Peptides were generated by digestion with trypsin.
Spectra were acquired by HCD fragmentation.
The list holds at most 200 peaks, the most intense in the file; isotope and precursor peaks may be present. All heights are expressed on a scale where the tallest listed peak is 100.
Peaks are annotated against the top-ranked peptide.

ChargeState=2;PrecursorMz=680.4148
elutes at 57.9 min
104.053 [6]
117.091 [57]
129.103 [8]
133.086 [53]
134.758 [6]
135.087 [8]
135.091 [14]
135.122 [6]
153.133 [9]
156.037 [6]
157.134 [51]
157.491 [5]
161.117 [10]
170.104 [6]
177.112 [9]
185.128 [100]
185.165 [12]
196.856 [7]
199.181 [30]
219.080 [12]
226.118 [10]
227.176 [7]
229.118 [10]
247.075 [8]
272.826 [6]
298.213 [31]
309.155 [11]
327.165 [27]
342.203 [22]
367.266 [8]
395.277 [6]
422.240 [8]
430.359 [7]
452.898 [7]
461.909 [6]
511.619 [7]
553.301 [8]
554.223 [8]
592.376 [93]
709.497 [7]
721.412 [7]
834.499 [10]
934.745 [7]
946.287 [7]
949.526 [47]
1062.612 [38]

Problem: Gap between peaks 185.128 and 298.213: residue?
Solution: Observed 113.085, residue mass 113.084, matched to leucine or isoleucine (L/I).

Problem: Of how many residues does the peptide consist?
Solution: It contains 12 residues.

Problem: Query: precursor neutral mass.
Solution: 1358.815 Da = 2 × (m/z − 1.00728).

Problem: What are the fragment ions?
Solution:
153.133 y1 +K(+6)
367.266 y3 +TL
592.376 y5 +PQ
721.412 y6 +E
834.499 y7 +I
949.526 y8 +D
1062.612 y9 +L
185.128 b2 +IA
298.213 b3 +I
135.122 y1-H2O
157.134 a2
199.181 int(IL-CO)
226.118 int(PQ)
227.176 int(IL)
229.118 int(LD)
309.155 int(PQT-H2O)
327.165 int(PQT)
342.203 int(ILD)

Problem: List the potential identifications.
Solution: IAILDIEPQTLK(+6)
Confidence in the match: very high, 99%
Close rivals: none

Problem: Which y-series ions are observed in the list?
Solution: y1, y3, y5, y6, y7, y8 and y9.

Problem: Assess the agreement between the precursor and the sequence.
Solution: +2.5 ppm, based on a calculated m/z of 680.4131.

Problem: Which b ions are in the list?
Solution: b2 and b3.